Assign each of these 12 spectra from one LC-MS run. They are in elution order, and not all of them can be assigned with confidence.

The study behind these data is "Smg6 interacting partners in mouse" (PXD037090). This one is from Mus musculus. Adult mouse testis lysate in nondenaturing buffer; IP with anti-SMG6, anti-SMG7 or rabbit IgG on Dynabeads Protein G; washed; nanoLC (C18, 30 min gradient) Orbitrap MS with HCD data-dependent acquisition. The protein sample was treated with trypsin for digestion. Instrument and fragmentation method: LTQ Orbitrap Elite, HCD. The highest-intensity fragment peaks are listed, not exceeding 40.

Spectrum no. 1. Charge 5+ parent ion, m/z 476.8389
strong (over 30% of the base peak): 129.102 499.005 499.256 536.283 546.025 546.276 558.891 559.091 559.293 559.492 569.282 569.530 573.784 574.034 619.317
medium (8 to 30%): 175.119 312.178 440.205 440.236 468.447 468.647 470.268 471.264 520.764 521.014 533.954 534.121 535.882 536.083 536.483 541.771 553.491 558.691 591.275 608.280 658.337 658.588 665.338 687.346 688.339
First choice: AQTSHANLRADAEKAQEQQQR, probability 60% or another sequence or form, probability 40%
Precursor neutral mass: 2379.158 Da
What each peak is: y1 = 175.119, y4 = 559.293, y5 = 688.339, y16+++ = 619.317, y8-H2O++ = 499.256

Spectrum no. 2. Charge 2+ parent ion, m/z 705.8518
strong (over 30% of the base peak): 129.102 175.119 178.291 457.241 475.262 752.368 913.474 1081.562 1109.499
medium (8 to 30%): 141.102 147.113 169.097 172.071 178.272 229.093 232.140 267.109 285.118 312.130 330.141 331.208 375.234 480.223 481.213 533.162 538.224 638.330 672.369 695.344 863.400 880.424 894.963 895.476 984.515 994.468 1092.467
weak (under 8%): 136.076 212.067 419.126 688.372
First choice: NGGTPAPGSPAESLR, probability 99%
Chemical formula: C58H95N19O22
Monoisotopic mass: 1409.6899 Da
Precursor neutral mass: 1409.689 Da
Order not fixed by the main ion series: N1-G2, P7-S9, P10-E12, S13-L14
What each peak is: y1 = 175.119, y3 = 375.234, y6 = 672.369, y9 = 913.474, y9++ = 457.241, y10 = 984.515, y11 = 1081.562, b2 = 172.071, b3 = 229.093, b4 = 330.141, b3-NH3 = 212.067, b4-H2O = 312.130, b6-H2O = 480.223, internal PA-CO = 141.102, internal PA = 169.097
Apparently also in the isolation window: DGMDNQGGYGSVGR, charge 2, m/z 706.80; its peaks: y2 = 232.140, y3 = 331.208, b4 = 419.126, y5 = 475.262, b5 = 533.162, y6 = 638.330, y7 = 695.344, y8 = 752.368, y9 = 880.424, y10 = 994.468, y11 = 1109.499

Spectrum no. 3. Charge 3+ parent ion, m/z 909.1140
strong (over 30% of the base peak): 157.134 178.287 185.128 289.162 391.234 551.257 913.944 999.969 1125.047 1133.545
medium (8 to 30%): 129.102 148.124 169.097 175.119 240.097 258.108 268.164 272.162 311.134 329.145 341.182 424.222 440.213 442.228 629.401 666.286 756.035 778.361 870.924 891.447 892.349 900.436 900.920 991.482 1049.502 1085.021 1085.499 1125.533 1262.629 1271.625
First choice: ALSSTPAVGDSPENHSGSVESSPGSLKK, probability 90%
Chemical formula: C113H185N33O45
Monoisotopic mass: 2724.3202 Da
Precursor neutral mass: 2724.320 Da
Order not fixed by the main ion series: A1-L2, S4-T5, G9-D10, S11-S22, P23-K28
What each peak is: y6 = 629.401, y18++ = 913.944, y20++ = 999.969, y21++ = 1049.502, y22++ = 1085.021, y23++ = 1133.545, b2 = 185.128, b3 = 272.162, y1-H2O = 129.102, b4-H2O = 341.182, b5-H2O = 442.228, a2 = 157.134, internal PAV = 268.164, internal SSPG = 329.145, internal PAVGD = 440.213

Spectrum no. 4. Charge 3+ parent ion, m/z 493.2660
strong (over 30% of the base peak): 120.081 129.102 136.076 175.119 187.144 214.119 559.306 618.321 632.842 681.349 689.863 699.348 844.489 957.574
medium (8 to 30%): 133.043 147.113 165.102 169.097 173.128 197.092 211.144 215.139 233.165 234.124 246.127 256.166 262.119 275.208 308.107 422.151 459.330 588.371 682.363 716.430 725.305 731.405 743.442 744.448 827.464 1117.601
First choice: VNFC(+57.02)IQQEALKK, probability 99%
Chemical formula: C65H108N18O19S
Monoisotopic mass: 1476.7759 Da
Precursor neutral mass: 1476.776 Da
Order not fixed by the main ion series: A9-L10
What each peak is: y1 = 147.113, y2 = 275.208, y4 = 459.330, y5 = 588.371, y6 = 716.430, y7 = 844.489, y8 = 957.574, y9 = 1117.601, y9++ = 559.306, y10++ = 632.842, y11++ = 689.863, b2 = 214.119, y1-H2O = 129.102, y7-NH3 = 827.464, y11-NH3++ = 681.349, b2-NH3 = 197.092, internal NF-CO = 234.124, internal NF = 262.119, internal FC(+57.02) = 308.107, internal NFC(+57.02) = 422.151, imm. F = 120.081, imm. C(cam) = 133.043

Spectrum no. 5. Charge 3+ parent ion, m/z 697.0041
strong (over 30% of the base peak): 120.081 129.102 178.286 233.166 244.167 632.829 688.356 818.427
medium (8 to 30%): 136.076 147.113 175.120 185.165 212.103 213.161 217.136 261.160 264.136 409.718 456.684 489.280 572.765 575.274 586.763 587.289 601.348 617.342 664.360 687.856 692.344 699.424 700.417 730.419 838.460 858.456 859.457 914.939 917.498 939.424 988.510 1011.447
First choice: FIGNEC(+57.02)KGEHVPGFC(+57.02)LPK, probability 90%
Chemical formula: C93H141N25O26S2
Monoisotopic mass: 2087.9921 Da
Precursor neutral mass: 2087.990 Da
Order not fixed by the main ion series: F1-I2, G3-H10, P12-G13, F14-L16
What each peak is: y1 = 147.113, y2 = 244.167, y5 = 664.360, y7 = 818.427, y7++ = 409.718, y8 = 917.498, y16++ = 914.939, b2 = 261.160, b10++ = 586.763, y1-H2O = 129.102, a2 = 233.166, imm. F = 120.081

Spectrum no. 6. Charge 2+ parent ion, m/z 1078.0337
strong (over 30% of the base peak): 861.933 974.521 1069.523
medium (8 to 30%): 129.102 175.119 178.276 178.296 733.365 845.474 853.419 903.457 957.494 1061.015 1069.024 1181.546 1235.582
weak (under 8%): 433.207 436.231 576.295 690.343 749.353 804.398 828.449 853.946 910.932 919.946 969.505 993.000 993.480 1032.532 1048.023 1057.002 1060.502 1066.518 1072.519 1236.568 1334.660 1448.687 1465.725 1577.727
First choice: LGFDKENVYDELRQC(+57.02)IR, probability 99%
Chemical formula: C93H147N27O30S
Monoisotopic mass: 2154.0528 Da
Precursor neutral mass: 2154.053 Da
Order not fixed by the main ion series: L1-D4, K5-E6, L12-R13, Q14-I16
What each peak is: y1 = 175.119, y4 = 576.295, y6 = 845.474, y7 = 974.521, y11 = 1465.725, y11++ = 733.365, y13++ = 861.933, b4 = 433.207, b6 = 690.343, b7 = 804.398, b8 = 903.457, b9 = 1066.518, b10 = 1181.546, y6-NH3 = 828.449, y7-NH3 = 957.494, y8-NH3 = 1072.519, y9-NH3 = 1235.582, y10-NH3 = 1334.660, y11-NH3 = 1448.687, y12-NH3 = 1577.727, y13-NH3++ = 853.419, y14-NH3++ = 910.932, prec-H2O++ = 1069.024, prec-NH3++ = 1069.523

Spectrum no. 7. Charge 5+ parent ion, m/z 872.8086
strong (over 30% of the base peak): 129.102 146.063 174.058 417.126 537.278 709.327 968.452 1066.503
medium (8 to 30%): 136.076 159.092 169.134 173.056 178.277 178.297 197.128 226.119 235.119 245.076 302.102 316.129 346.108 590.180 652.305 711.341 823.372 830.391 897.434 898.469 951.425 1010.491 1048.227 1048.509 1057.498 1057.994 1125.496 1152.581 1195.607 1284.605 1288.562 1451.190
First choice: (+42.01)-MGDEDWEAEILKPHVSSYVPVFEKDKYSSGANGDTFNR, probability 90%
Chemical formula: C193H283N49O65S
Monoisotopic mass: 4359.0066 Da
Precursor neutral mass: 4359.007 Da
Order not fixed by the main ion series: G2-D3, E4-D5, A8-L11, P13-V15, S16-V19, P20-V21, F22-E23, K24-K26, G30-A31, T35-R38
What each peak is: y4 = 537.278, y5 = 652.305, y6 = 709.327, y7 = 823.372, y9 = 951.425, y11 = 1125.496, y12 = 1288.562, y15++ = 830.391, y17++ = 968.452, y19++ = 1066.503, y19+++ = 711.341, y23++ = 1284.605, y26++ = 1451.190, y27+++ = 1010.491, y31+++ = 1152.581, y32+++ = 1195.607, b1 = 174.058, b3 = 346.108, b5 = 590.180, y19-H2O++ = 1057.498, y19-NH3++ = 1057.994, a1 = 146.063, internal VP-CO = 169.134, internal GD = 173.056, internal VP = 197.128, internal PH = 235.119, internal DE = 245.076, internal WE = 316.129, internal GDED = 417.126, imm. Y = 136.076, imm. W = 159.092

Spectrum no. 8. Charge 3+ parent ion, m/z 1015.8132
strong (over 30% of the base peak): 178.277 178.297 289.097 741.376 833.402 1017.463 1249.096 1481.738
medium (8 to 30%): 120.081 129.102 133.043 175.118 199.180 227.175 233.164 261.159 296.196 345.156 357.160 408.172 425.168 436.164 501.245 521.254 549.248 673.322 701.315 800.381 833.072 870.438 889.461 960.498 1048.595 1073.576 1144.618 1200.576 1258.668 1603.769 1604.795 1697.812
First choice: AGC(+57.02)FLPPDDYLVTDPEQEKNFSFSLR, probability 90%
Chemical formula: C137H201N33O44S
Monoisotopic mass: 3044.4226 Da
Precursor neutral mass: 3044.418 Da
Order not fixed by the main ion series: A1-C3, P7-V12, T13-D14, P15-K19, N20-L25
What each peak is: y1 = 175.118, y7 = 870.438, y12 = 1481.738, y12++ = 741.376, y14 = 1697.812, y20++ = 1200.576, y21++ = 1249.096, b3 = 289.097, b4 = 436.164, b5 = 549.248, a4 = 408.172, a5 = 521.254, internal PPDD = 425.168, internal PPDDYL = 701.315, imm. F = 120.081, imm. C(cam) = 133.043
Apparently also in the isolation window: LISLTDENALAGNEELTVK, charge 2, m/z 1015.53; its peaks: b2 = 227.175, y8 = 889.461, y9 = 960.498, y10 = 1073.576, y11 = 1144.618, y12 = 1258.668, y15 = 1603.769

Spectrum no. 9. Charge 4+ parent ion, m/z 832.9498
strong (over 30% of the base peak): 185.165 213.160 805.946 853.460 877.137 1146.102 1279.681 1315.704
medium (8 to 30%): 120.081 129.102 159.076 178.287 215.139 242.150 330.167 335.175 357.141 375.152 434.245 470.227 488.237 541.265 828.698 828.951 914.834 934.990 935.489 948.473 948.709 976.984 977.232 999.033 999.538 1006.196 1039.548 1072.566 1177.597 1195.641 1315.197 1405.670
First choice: VLTGSELAPAVFFKEEPPRPLQNNFIVGMK, probability 90%
Chemical formula: C154H242N38O42S
Monoisotopic mass: 3327.7690 Da
Precursor neutral mass: 3327.770 Da
Order not fixed by the main ion series: V1-L2, T3-E6, P9-A10, P17-I26, G28-K30
What each peak is: y3 = 335.175, y4 = 434.245, y14++ = 805.946, y16++ = 934.990, y17++ = 999.033, y18++ = 1072.566, y19++ = 1146.102, y20++ = 1195.641, y22++ = 1279.681, y22+++ = 853.460, y23++ = 1315.197, y23+++ = 877.137, y24+++ = 914.834, y28+++ = 1039.548, b2 = 213.160, y1-H2O = 129.102, a2 = 185.165, prec-NH3++++ = 828.698, internal TG = 159.076, internal LT = 215.139, internal LQ = 242.150, internal SEL = 330.167, internal TGSE = 375.152, imm. F = 120.081, prec-NH3++++ isotope = 828.951, y16++ isotope = 935.489, y17++ isotope = 999.538, y23++ isotope = 1315.704

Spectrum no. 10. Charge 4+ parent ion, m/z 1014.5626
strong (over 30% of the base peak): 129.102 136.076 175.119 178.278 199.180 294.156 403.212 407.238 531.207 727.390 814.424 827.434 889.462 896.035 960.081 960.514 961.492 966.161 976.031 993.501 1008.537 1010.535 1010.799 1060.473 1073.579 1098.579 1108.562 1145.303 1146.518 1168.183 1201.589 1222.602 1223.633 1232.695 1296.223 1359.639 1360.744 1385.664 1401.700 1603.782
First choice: VGHLSEGAIEVMIQQENTSIKPILQVINIRPISTGNR, probability 60% or another sequence or form, probability 40%
Precursor neutral mass: 4054.221 Da
What each peak is: y1 = 175.119, y16++ = 896.035, y17++ = 960.081, y23++ = 1296.223, b3 = 294.156, b4 = 407.238, b10 = 993.501, a2 = 129.102

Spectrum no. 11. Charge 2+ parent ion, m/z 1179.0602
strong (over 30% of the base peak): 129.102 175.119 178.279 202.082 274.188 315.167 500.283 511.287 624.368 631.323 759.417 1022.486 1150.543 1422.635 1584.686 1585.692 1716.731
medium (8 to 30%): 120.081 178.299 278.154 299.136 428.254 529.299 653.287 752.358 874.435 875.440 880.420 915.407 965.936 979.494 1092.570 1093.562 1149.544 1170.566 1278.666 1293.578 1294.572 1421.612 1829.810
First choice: SNILTLMYQC(+57.02)MQDKMPEVR, probability 99%
Chemical formula: C99H165N27O31S4
Monoisotopic mass: 2356.1048 Da
Precursor neutral mass: 2356.106 Da
Order not fixed by the main ion series: S1-N2, L6-M7, Y8-Q9, C10-Q12, P16-E17
What each peak is: y1 = 175.119, y2 = 274.188, y4 = 500.283, y5 = 631.323, y6 = 759.417, y7 = 874.435, y10 = 1293.578, y12 = 1584.686, b2 = 202.082, b3 = 315.167, b4 = 428.254, b5 = 529.299, b5-H2O = 511.287, b6-H2O = 624.368, y10 isotope = 1294.572, y12 isotope = 1585.692

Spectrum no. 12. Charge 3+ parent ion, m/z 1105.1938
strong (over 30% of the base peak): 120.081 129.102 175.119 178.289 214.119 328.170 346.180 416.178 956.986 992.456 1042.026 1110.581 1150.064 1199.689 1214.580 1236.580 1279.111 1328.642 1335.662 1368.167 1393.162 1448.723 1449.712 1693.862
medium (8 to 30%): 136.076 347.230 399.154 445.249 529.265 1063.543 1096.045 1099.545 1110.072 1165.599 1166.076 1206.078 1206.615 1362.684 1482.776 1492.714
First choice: VNSDIEVEESEAVSVVQHWLNKTEEEASR, probability 90%
Chemical formula: C140H221N39O54
Monoisotopic mass: 3312.5746 Da
Precursor neutral mass: 3312.560 Da
Order not fixed by the main ion series: V1-N2, S3-D4, S10-E11, A12-V13, S14-H18, W19-S28
What each peak is: y1 = 175.119, y11 = 1362.684, y16++ = 956.986, y18++ = 1042.026, y20++ = 1150.064, y21++ = 1214.580, y22++ = 1279.111, y23++ = 1328.642, y24++ = 1393.162, y25++ = 1449.712, b2 = 214.119, b4 = 416.178, b5 = 529.265, y21-NH3++ = 1206.078, b4-NH3 = 399.154, prec-NH3+++ = 1099.545